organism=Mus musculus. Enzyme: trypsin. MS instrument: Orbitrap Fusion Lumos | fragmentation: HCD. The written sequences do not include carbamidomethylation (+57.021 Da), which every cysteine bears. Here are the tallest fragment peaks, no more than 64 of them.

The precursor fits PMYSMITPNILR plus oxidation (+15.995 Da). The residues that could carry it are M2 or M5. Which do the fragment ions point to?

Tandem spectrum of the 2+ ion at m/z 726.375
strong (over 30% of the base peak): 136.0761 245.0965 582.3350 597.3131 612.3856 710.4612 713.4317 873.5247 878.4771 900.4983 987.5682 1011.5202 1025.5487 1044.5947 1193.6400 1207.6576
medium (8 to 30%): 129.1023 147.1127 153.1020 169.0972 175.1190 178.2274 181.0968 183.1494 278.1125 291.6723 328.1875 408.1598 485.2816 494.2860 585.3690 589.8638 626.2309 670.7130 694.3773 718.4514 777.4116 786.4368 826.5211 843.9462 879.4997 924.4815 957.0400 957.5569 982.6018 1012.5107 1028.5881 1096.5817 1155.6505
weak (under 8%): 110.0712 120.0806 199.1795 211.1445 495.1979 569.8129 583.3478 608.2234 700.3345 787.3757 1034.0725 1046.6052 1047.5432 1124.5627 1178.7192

A fit to b2 at 245.0965, y9 at 1044.5947 and y10 at 1207.6576 is obtained with M2 and not with M5. The residue carrying it is M2: PM[+15.9949]YSMITPNILR.

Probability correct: 98%
Marked peaks: 1207.6576 y10, 245.0965 b2, 713.4317 y6, 1044.5947 y9, 136.0761 imm. Y, 612.3856 y5, 826.5211 y7, 694.3773 precursor-CH4SO^2+, 957.5569 y8, 408.1598 b3, 181.0968 b2-CH4SO, 626.2309 b5, 175.1190 y1, 608.2234 b5-H2O, 495.1979 b4